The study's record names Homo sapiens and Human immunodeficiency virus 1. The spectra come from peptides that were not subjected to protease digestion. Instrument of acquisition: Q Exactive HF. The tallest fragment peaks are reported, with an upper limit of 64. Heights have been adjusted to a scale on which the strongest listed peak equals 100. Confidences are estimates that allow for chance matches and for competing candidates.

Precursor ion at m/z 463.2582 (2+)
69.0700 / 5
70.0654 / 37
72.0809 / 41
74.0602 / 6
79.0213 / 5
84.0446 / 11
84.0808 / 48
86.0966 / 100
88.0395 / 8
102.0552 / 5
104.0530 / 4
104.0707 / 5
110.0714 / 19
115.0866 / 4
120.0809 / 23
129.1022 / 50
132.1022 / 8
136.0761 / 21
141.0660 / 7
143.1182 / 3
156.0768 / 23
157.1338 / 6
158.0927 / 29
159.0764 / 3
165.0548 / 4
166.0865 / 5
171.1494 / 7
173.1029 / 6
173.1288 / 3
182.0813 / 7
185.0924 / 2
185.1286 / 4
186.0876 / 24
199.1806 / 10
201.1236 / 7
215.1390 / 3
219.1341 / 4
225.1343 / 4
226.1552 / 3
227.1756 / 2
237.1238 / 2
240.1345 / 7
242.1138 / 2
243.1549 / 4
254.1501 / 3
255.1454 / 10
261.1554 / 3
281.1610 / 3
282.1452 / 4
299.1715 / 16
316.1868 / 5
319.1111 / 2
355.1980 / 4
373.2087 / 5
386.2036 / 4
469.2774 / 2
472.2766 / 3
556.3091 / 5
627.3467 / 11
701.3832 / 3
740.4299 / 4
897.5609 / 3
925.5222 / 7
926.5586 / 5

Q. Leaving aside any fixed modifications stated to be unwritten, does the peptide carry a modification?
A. No, none.

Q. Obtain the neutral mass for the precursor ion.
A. 924.502 Da, where the mass equals 2 times (m/z − 1.00728).

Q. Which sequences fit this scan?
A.
* NAIASTLVH (confidence 85%)
* NALASHIIS (confidence 15%)
Another sequence also explains some of the peaks.

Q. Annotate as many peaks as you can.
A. 86.0966 imm(L/I), 72.0809 imm(V), 158.0927 a2, 186.0876 b2, 156.0768 y1, 110.0714 imm(H), 299.1715 b3, 627.3467 y6, 255.1454 y2, 141.0660 int(AS-18), 74.0602 imm(T), 157.1338 int(AI-28), 373.2087 int(IAST), 556.3091 y5, 282.1452 b3-17, 185.1286 int(AI), 740.4299 y7, 159.0764 int(AS), 281.1610 b3-18, 215.1390 int(TL), 469.2774 y4